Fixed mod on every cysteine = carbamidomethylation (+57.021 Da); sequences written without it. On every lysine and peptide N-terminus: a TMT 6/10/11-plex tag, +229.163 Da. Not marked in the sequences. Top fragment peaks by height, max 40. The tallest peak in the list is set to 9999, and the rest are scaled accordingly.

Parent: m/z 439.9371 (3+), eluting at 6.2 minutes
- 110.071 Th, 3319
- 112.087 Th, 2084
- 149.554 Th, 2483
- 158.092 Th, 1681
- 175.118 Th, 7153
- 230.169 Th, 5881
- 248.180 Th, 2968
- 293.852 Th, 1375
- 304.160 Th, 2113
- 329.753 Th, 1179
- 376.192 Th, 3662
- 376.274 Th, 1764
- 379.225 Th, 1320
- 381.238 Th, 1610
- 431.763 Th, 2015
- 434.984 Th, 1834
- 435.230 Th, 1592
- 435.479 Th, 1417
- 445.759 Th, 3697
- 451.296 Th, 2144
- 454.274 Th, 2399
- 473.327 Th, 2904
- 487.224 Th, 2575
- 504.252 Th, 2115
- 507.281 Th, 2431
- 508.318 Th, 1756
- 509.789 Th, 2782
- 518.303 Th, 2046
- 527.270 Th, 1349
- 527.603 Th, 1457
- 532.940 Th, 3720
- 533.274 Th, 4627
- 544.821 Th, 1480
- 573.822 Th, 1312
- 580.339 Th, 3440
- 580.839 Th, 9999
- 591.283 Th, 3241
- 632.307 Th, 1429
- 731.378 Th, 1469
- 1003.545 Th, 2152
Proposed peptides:
1) KVTNNQR: 0.90
Mods: only the fixed ones | Formula: C50[13C]8H102N16[15N]2O16 | Calculated monoisotopic mass: 1316.7930 Da | Error: -2.7 ppm | Cleavages seen: 5 of 6 | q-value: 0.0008 | From protein: Phosphoglycerate kinase (CTHT_0037370, G0S7X8) | Precursor neutral mass: 1316.789 Da | Residues the ladder does not order: T3-N4
Explained peaks: imm. R-NH3 112.087 | y_1-NH3 158.092 | y_1 175.118 | whole tag 230.169 | b_4²⁺ 451.296 | b_5²⁺ 508.318 | y_5 632.307 | y_6 731.378

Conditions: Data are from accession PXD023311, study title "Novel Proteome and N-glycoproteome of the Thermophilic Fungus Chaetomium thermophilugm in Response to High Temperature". Origin (species): Thermochaetoides thermophila. Experimental condition: strain: CGMCC 3.17990; material: mycelium; medium: CCM medium; time: 3 days growth; temperature: 30, 50 and 55 °C mixed in one TMT set; fraction: 12. Digestion: trypsin. Recorded with HCD fragmentation (instrument: Q Exactive Plus).